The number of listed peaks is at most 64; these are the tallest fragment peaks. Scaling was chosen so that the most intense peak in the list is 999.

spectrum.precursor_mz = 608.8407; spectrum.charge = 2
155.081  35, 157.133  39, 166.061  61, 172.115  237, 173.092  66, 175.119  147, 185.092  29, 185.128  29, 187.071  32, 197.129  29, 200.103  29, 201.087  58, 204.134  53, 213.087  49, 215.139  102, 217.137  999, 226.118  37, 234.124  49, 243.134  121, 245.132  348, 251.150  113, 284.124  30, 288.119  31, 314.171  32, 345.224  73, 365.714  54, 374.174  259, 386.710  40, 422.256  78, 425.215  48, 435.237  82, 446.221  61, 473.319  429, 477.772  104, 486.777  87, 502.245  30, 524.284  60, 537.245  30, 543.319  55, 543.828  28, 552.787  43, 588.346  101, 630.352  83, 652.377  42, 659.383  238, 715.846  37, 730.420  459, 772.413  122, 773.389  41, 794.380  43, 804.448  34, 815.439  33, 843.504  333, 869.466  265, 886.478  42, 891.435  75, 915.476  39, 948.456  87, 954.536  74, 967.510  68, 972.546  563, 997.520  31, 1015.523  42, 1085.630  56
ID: MIELAADKGIR (confidence 0.99)
Formula: C52H93N15O16S | Calculated monoisotopic mass: 1215.6645 Da | Matched intensity: 66% | Precursor neutral mass: 1215.667 Da | Residues whose order the peaks leave open: G9-I10
Labelled peaks:
y1 175.119
int AD 187.071
int IE-CO 215.139
a2 217.137
int IE 243.134
b2 245.132
int ELA 314.171
y3 345.224
y7++ 365.714
b3 374.174
y8++ 422.256
y4 473.319
y9-H2O++ 477.772
y9++ 486.777
y10++ 543.319
y5 588.346
y6 659.383
y7 730.420
y8 843.504
y9-H2O 954.536
y9 972.546
y10 1085.630
Probably co-isolated: LAPDATNEEAYKVYSR/3 at m/z 609.64, with b2 185.128, y3 425.215, y4 524.284, y5 652.377, y6 815.439, y7 886.478, y8 1015.523

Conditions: Species listed for the study: Alteromonas macleodii and Ruegeria pomeroyi DSS-3. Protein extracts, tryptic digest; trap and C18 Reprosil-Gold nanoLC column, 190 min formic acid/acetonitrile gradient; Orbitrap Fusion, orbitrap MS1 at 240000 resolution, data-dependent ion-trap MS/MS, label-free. Sample details: strain: DSS-3; material: cells; medium: glucose + acetate. Digest: trypsin. Measured on Orbitrap Fusion.